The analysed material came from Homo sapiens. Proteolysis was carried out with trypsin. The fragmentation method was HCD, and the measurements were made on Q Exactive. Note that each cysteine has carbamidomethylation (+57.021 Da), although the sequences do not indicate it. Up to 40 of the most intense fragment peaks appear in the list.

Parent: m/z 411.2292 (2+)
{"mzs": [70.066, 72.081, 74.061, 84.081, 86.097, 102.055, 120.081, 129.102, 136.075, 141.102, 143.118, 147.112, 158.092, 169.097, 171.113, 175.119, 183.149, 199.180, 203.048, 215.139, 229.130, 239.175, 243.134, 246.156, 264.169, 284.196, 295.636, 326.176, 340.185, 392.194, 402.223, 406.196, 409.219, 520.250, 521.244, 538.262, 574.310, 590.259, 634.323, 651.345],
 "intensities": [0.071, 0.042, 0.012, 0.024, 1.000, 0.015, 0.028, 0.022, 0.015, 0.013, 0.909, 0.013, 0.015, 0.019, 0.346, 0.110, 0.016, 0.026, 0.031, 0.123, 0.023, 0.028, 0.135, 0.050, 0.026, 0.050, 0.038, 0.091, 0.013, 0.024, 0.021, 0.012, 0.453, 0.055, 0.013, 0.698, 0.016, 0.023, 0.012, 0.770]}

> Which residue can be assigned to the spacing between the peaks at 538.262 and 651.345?
They sit 113.083 apart, and that matches leucine or isoleucine (L/I) (residue mass 113.084).

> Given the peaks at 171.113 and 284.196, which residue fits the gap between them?
The step is 113.083; leucine or isoleucine (L/I) has residue mass 113.084 and matches it.

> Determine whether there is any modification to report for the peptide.
Negative.

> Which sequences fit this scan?
#1 GLLEYAR (prob. 99%)

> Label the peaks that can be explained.
175.12 -> y1 +R; 246.16 -> y2 +A; 409.22 -> y3 +Y; 538.26 -> y4 +E; 651.35 -> y5 +L; 326.18 -> y5^2; 171.11 -> b2 +GL; 284.20 -> b3 +L; 158.09 -> y1-NH3; 229.13 -> y2-NH3; 392.19 -> y3-NH3; 520.25 -> y4-H2O; 634.32 -> y5-NH3; 143.12 -> a2; 402.22 -> precursor-H2O^2; 215.14 -> int(LE-CO); 243.13 -> int(LE); 406.20 -> int(LEY); 86.10 -> immonium L/I; 102.06 -> immonium E; 136.08 -> immonium Y